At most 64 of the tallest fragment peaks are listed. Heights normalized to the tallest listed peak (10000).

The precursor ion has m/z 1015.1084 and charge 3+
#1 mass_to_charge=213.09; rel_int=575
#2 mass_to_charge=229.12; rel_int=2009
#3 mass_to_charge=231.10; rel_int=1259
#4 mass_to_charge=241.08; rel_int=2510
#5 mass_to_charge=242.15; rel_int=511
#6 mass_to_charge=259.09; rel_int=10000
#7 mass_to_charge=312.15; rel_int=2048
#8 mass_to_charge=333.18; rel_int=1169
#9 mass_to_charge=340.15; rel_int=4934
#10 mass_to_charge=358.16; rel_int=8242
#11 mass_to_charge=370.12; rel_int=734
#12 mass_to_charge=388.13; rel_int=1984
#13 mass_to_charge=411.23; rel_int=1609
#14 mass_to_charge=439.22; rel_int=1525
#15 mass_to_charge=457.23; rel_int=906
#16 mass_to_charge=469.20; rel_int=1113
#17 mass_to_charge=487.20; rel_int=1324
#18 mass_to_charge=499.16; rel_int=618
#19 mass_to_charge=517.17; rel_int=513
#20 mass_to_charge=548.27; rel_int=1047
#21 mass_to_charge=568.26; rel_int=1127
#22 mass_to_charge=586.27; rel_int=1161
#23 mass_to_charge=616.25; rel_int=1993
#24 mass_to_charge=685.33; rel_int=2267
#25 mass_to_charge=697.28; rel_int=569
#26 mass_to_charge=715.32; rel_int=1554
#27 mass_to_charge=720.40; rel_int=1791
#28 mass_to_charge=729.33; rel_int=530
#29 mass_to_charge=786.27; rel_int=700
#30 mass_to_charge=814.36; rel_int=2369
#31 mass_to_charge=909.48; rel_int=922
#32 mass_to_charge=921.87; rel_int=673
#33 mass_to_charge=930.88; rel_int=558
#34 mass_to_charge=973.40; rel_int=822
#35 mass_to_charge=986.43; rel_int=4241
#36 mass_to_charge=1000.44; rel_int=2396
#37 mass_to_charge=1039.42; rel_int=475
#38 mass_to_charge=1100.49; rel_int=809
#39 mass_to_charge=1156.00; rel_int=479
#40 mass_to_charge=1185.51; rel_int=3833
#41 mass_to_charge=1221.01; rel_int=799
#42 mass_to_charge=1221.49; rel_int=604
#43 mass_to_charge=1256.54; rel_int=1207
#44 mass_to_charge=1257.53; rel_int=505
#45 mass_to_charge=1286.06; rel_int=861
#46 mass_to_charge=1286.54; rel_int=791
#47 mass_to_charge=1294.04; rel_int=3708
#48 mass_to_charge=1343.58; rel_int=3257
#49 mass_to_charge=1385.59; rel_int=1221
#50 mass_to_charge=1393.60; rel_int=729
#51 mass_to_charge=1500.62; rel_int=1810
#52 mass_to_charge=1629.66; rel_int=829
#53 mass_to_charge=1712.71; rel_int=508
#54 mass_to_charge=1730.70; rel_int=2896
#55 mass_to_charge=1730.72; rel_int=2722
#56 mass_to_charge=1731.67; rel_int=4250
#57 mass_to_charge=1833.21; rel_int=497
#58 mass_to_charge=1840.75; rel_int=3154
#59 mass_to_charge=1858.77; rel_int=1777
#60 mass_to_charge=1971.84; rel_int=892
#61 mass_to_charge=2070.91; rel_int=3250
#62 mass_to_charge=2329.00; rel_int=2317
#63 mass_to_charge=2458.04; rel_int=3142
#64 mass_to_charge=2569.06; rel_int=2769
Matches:
* EEVVEEEEVLQTEDEAGQGEEHSQADK (prob. 0.99)
Modifications: none
Error: -0.9 ppm
Matched intensity: 79%
Bonds covered: 20 of 26
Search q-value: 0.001
Precursor neutral mass: 3042.303 Da
Residues the ladder does not order: G17-Q18, G19-E20, S23-Q24, A25-K27
Peak labels: 229.12 -> internal EV; 231.10 -> a2; 241.08 -> b2-H2O; 242.15 -> internal LQ; 259.09 -> b2; 333.18 -> y3; 340.15 -> b3-H2O; 358.16 -> b3; 370.12 -> internal EEE-H2O; 388.13 -> internal EEE; 439.22 -> b4-H2O; 457.23 -> b4; 487.20 -> internal VEEE; 517.17 -> internal EEEE; 548.27 -> y5; 568.26 -> b5-H2O; 586.27 -> b5; 685.33 -> y6; 715.32 -> b6; 814.36 -> y7; 973.40 -> b8; 986.43 -> y18²⁺; 1000.44 -> y9; 1100.49 -> y20²⁺; 1156.00 -> y21-H2O²⁺; 1185.51 -> y11; 1221.01 -> y22-NH3²⁺; 1256.54 -> y12; 1294.04 -> y23²⁺; 1343.58 -> y24²⁺; 1385.59 -> y13; 1500.62 -> y14; 1629.66 -> y15; 1712.71 -> y16-H2O; 1730.70 -> y16; 1840.75 -> y17-H2O; 1858.77 -> y17; 1971.84 -> y18; 2070.91 -> y19; 2329.00 -> y21; 2458.04 -> y22; 2569.06 -> y23-H2O

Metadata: Origin (species): Danio rerio. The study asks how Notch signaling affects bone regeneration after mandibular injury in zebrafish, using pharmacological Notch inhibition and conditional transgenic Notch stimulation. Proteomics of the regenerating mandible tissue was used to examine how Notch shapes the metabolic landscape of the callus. enzyme=trypsin. The mass spectrometer was Q Exactive HF. Peaks come from MaxQuant's processed lists, in which most multiply charged fragments are given as 1+.